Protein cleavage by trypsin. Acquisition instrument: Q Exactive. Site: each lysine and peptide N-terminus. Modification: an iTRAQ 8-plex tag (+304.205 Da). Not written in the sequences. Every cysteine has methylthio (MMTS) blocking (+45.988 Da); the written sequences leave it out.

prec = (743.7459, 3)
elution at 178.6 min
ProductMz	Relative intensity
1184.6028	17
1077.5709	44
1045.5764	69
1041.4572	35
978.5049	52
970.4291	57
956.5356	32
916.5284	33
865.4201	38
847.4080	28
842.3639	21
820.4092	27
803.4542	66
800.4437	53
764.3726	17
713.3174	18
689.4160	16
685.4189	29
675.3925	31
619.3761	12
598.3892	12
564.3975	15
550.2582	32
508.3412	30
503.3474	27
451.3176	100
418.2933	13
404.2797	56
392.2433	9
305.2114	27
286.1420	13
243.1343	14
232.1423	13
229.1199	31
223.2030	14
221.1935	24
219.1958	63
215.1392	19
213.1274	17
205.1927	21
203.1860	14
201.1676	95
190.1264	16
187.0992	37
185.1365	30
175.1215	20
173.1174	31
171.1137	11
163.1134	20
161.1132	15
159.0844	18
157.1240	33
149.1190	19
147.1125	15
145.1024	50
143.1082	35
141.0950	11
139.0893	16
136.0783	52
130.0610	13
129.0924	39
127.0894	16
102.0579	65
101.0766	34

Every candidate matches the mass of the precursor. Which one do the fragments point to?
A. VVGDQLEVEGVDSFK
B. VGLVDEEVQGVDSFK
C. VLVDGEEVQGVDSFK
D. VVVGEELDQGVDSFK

The peptide is VVGDQLEVEGVDSFK (A).

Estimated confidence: almost certain, 99%
Assignments: [(305.2114, "tag ion"), (404.2797, "b_1"), (451.3176, "y_1"), (503.3474, "b_2"), (598.3892, "y_2"), (675.3925, "b_4"), (685.4189, "y_3"), (800.4437, "y_4"), (803.4542, "b_5"), (916.5284, "b_6"), (956.5356, "y_6"), (1045.5764, "b_7")]